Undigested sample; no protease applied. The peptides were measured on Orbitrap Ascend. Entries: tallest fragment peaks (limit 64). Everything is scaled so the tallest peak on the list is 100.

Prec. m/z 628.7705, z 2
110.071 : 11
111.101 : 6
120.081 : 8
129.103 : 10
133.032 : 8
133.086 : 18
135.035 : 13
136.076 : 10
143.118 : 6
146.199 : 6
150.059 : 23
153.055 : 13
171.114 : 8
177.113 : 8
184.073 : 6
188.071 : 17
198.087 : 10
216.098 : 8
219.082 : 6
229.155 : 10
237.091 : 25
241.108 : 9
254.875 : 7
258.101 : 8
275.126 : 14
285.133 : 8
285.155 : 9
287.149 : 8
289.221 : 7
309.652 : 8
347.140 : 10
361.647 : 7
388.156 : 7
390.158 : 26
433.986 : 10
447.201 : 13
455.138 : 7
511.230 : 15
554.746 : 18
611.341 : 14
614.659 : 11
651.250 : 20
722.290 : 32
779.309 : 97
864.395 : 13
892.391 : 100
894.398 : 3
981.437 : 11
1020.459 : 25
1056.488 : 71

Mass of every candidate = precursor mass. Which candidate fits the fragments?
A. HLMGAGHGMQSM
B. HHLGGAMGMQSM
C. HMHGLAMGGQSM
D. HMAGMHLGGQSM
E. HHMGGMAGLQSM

The answer is E. A count of matched b and y ions gives 4 for A, 6 for B, 4 for C, 4 for D and 10 for E.

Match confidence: 0.99
Peaks accounted for: 110.071 imm H, 143.118 GL-28 internal, 150.059 y1, 171.114 GL internal, 198.087 QS-18 internal, 216.098 QS internal, 219.082 y2-18, 237.091 y2, 275.126 b2, 347.140 y3-18, 361.647 b7^2+, 388.156 b3-18, 390.158 b8^2+, 651.250 b6, 722.290 b7, 779.309 b8, 864.395 a9, 892.391 b9, 1020.459 b10